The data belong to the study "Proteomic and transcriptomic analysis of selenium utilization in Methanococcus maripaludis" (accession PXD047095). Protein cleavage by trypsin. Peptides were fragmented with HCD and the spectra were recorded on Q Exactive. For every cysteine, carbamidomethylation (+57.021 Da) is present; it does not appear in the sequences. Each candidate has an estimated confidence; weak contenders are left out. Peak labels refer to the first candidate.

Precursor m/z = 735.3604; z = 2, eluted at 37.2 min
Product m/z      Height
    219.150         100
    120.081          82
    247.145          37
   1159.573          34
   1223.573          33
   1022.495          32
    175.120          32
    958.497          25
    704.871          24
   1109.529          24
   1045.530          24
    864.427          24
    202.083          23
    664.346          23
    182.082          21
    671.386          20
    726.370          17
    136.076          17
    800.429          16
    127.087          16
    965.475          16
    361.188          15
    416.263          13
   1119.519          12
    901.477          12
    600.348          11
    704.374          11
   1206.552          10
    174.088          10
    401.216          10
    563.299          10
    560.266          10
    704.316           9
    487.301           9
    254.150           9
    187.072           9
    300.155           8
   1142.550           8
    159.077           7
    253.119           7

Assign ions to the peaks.
y1 +R: 175.120
y4 +GAI: 416.263
y5 +M(ox): 563.299
y6 +T: 664.346
y8 +EA: 864.427
y9 +T: 965.475
y10 +G: 1022.495
y11 +S: 1109.529
y12 +N: 1223.573
b2 +FV: 247.145
b3 +N: 361.188
y6-CH4SO: 600.348
y7-CH4SO: 671.386
y8-CH4SO: 800.429
y9-CH4SO: 901.477
y10-CH4SO: 958.497
y11-CH4SO: 1045.530
y12-CH4SO: 1159.573
y12-NH3: 1206.552
a2: 219.150
internal GT: 159.077
internal NS-CO: 174.088
internal NS: 202.083
immonium F: 120.081

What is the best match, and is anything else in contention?
1) FVNSGTEATM(ox)GAIR (firm)

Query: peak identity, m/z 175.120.
m/z 175.120, ion y1, the last residue (R), charge 1+.

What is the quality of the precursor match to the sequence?
Error in ppm: +5.6 (calculated m/z 735.3563).